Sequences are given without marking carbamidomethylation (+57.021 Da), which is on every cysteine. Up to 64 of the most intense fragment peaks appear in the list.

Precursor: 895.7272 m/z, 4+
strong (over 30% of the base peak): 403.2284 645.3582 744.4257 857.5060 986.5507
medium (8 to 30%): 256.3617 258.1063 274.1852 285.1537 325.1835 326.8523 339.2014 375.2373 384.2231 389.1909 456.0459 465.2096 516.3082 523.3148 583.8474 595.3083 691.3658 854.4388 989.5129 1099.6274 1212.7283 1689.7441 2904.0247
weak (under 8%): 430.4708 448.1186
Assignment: QVGVPNIVVFLNKEDQVDDEELLELVELEVR
Estimated probability: 90%
PTMs: none; Calculated mass: 3578.8720 Da; Precursor error: +2.2 ppm; Matched intensity: 76%; Backbone bonds with an ion: 12 of 30; Protein match: Elongation factor Tu, chloroplastic (tufA, A0T0K6); Protein positions: 125-155; Organism: Phaeodactylum tricornutum; Neutral mass: 3578.880 Da
Ion assignments:
  274.1852 y_2+ +VR
  403.2284 y_3+ +E
  516.3082 y_4+ +L
  645.3582 y_5+ +E
  744.4257 y_6+ +V
  857.5060 y_7+ +L
  986.5507 y_8+ +E
  1099.6274 y_9+ +L
  1212.7283 y_10+ +L
  285.1537 b_3+ +QVG
  384.2231 b_4+ +V
  595.3083 b_6+ +PN
  691.3658 b_7-NH3+
  989.5129 b_18-NH3++
  325.1835 int PNI

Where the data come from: Taxonomy: Phaeodactylum tricornutum. Recorded for this sample: material: cells. Digestion was done with trypsin. What were the spectra measured on? Q Exactive Plus.